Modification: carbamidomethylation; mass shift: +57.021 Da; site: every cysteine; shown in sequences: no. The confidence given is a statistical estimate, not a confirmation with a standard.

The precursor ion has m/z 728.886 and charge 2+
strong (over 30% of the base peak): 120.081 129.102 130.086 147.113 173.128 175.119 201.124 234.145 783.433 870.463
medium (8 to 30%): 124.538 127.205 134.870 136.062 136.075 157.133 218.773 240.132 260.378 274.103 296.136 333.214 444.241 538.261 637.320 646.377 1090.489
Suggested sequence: LSGESLSHAIEVSK
Chance of being right: 0.99
Modifications: none; Calculated mass: 1455.7569 Da; Share of listed intensity explained: 64%; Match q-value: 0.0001; Neutral mass: 1455.757 Da
Peak identities: y1-H2O (129.102) | y1-NH3 (130.086) | y1 (147.113) | a2 (173.128) | b2 (201.124) | y2 (234.145) | b3-H2O (240.132) | int(SGE) (274.103) | int(SHA) (296.136) | y3 (333.214) | y4-H2O (444.241) | y6 (646.377) | y7 (783.433) | y8 (870.463)

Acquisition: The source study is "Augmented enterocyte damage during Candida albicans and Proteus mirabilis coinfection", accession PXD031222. The study's record names Candida albicans and Proteus mirabilis HI4320. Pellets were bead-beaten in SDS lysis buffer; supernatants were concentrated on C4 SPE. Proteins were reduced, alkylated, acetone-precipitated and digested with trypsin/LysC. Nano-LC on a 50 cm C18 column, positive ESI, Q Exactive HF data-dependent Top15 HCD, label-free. Sample conditions: strain: HI4320; medium: KBM cell culture medium; treatment: none (unconditioned medium); time: 5 h. The peptides result from digestion with trypsin. Mass spectrometer used: Q Exactive HF.